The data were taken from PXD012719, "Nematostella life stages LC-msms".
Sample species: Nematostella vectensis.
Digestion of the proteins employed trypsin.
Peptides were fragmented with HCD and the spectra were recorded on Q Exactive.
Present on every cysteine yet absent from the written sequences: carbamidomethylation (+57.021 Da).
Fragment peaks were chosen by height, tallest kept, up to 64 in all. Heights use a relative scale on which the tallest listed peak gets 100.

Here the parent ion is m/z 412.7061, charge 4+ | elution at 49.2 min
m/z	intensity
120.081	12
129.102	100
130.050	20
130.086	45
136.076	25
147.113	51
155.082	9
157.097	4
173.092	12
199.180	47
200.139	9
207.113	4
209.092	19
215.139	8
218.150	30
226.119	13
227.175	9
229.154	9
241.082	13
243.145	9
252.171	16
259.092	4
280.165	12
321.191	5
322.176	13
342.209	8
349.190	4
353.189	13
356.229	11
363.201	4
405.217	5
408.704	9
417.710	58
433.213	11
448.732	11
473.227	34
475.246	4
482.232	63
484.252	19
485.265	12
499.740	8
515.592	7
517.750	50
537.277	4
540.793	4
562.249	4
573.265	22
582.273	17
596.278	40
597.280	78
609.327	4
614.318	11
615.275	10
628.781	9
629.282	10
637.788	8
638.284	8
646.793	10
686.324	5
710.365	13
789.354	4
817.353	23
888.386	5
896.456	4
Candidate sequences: {"NKIEEAEEREAMAK": "almost certain"}
Molecular formula: C67H114N20O26S
Calculated monoisotopic mass: 1646.7934 Da
Precursor error: +1.2 ppm
Matched intensity: 53%
Backbone bonds with an ion: 10 of 13
Neutral mass: 1646.795 Da
Fragment assignments:
* 129.102 = y1-H2O
* 482.232 = y8++
* 417.710 = y7++
* 147.113 = y1
* 517.750 = y9++
* 130.086 = y1-NH3
* 473.227 = y8-H2O++
* 218.150 = y2
* 573.265 = y10-H2O++
* 582.273 = y10++
* 241.082 = internal-EE-H2O
* 353.189 = y6++
* 226.119 = b2-NH3
* 614.318 = b5
* 356.229 = b3
* 646.793 = y11++
* 243.145 = b2
* 200.139 = y2-H2O
* 408.704 = y7-H2O++
* 638.284 = y11-NH3++
* 637.788 = y11-H2O++
* 259.092 = internal-EE
* 349.190 = y3